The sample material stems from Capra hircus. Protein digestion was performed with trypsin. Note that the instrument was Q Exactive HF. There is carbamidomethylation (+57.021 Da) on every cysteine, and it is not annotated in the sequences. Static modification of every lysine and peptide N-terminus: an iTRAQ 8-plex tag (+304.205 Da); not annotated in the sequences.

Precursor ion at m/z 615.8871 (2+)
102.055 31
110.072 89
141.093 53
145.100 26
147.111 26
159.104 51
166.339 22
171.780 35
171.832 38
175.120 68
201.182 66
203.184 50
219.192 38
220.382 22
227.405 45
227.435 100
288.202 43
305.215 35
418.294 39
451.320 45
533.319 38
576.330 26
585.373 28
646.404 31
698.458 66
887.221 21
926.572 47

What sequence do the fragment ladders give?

The 2+ precursor ion, m/z 615.8871, has neutral mass 1229.760 Da.

The y series goes from the C-terminus, and its starting value is water plus a proton (19.018):
y1 175.120: +156.102 = R
y2 288.202: +113.082 = L/I
y 585.373: +297.171 = residues not identified by this step
y 698.458: +113.085 = L/I
Remainder from the last y ion to MH+: 532.31 = a gap, perhaps D + L/I, or E + V, or M + P, or N + N, after taking off the terminal +304.21

b series read N-terminus first; origin at a proton (1.007):
b1 418.294: +417.287 = L/I with the terminal +304.21
b2 533.319: +115.025 = D
b3 646.404: +113.085 = L/I

So far the sequence reads LDL(297.171 Da)LR, with masses in place of the unread parts. L is written for L/I.

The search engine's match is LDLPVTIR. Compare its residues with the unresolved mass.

297.171 = PVT (calculated 297.169)
Calculated mass 1229.765 Da; observed 1229.760 Da.

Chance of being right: 95%
What each peak is: 175.120: y1, 288.202: y2, 418.294: b1, 533.319: b2, 585.373: y5, 646.404: b3, 698.458: y6